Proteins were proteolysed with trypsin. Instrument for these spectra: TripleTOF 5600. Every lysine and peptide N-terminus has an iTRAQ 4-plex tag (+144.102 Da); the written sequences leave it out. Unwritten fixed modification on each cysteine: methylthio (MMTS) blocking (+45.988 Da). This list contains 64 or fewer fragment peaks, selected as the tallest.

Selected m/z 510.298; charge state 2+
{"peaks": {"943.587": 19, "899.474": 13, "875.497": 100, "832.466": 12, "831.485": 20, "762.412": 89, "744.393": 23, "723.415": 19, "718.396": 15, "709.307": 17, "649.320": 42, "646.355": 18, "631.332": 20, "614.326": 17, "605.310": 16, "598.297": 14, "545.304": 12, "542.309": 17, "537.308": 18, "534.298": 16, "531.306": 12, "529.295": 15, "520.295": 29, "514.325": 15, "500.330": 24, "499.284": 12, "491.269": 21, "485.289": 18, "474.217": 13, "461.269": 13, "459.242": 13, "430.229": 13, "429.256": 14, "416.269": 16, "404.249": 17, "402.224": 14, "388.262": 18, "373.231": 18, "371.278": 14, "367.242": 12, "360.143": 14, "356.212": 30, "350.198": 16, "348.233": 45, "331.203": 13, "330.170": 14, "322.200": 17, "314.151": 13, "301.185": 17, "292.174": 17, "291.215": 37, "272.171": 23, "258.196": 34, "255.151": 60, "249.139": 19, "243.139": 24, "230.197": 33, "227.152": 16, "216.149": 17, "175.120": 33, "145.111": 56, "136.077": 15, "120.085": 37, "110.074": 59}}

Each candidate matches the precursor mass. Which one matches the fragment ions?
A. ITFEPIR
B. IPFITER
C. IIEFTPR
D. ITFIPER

Answer: C

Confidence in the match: 95%
Peak identities: y6 762.412; whole tag 145.111; y5 649.320; b1 258.196; a1 230.197; y1 175.120; y4 520.295; b3 500.330; y6-H2O 744.393; y2 272.171; y5-H2O 631.332; b2 371.278